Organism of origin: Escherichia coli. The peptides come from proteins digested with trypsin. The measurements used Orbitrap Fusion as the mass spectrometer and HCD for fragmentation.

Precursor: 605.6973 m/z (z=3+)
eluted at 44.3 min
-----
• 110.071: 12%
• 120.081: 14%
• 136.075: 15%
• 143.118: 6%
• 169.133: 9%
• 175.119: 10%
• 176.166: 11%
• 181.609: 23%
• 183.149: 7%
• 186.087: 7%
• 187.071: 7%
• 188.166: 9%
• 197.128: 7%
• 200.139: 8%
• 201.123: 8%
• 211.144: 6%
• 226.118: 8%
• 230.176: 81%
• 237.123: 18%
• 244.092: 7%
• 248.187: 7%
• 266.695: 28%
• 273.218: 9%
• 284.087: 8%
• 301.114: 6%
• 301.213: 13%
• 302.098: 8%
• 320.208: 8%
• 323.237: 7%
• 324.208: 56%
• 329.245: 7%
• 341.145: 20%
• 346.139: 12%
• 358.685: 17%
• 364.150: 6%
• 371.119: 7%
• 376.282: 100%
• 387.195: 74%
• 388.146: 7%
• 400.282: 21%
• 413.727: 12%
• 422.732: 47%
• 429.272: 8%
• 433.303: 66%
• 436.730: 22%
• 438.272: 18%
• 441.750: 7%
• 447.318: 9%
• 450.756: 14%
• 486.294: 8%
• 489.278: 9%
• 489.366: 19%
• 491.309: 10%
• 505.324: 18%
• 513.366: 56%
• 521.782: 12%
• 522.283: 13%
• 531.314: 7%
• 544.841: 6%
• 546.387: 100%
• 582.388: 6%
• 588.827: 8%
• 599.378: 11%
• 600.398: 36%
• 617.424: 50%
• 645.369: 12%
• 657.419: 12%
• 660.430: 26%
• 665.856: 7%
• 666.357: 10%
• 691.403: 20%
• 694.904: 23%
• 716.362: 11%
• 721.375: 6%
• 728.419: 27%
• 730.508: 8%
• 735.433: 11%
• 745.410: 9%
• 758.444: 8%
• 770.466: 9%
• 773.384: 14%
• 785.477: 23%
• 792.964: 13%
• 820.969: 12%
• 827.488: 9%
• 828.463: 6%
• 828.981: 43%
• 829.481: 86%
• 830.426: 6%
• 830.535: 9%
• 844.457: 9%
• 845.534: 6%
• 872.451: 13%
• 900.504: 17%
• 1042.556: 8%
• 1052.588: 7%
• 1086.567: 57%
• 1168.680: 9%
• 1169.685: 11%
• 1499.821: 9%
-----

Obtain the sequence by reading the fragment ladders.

The 3+ precursor at m/z 605.6973 corresponds to a neutral mass of 1814.070 Da.

y ladder, read from the C-terminal end, beginning with water plus a proton (19.018):
y1 376.282: +357.264 = K(+229.16)
y2 433.303: +57.021 = G
y3 546.387: +113.084 = L/I
y4 660.430: +114.043 = N
y6 830.535: +170.105 = possibly A + V, or G + L/I (order not shown)
End of the y ladder to MH+: 984.54 = an unread stretch

From a start of one proton (1.007), the b ions read from the N-terminal end:
b1 301.213: +300.206 = A with the terminal +229.16
b2 438.272: +137.059 = H
b4 716.362: +278.090 = possibly D + Y, or F + M, or M + M(+15.99) (order not shown)
b5 773.384: +57.022 = G
b6 872.451: +99.067 = V
b8 1042.556: +170.105 = possibly A + V, or G + L/I (order not shown)

b 872.451 plus y 830.535 differs from the neutral mass plus two protons by 113.10 = L/I
b 1042.556 plus y 830.535 differs from the neutral mass plus two protons by 57.01 = G
b 1042.556 plus y 660.430 differs from the neutral mass plus two protons by 113.10 = L/I

From these steps alone: (tmt)-AH[gap 278.090]GVLGLNLGK(tmt). L stands for leucine or isoleucine, which have the same mass.

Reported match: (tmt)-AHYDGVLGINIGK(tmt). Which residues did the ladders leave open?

278.090: YD, 278.090 by calculation
Its calculated mass is 1814.046 Da, and the precursor gives 1814.070.

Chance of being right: 0.99
Interpreted peaks: {"y1": 376.282, "y2": 433.303, "y3": 546.387, "y4": 660.430, "y6": 830.535, "b1": 301.213, "b2": 438.272, "b4": 716.362, "b4(2+)": 358.685, "b5": 773.384, "b5(2+)": 387.195, "b6": 872.451, "b6(2+)": 436.730, "b8": 1042.556, "b8(2+)": 521.782, "a1": 273.218, "a6": 844.457, "imm H": 110.071, "imm Y": 136.075, "b8(2+) 13C": 522.283}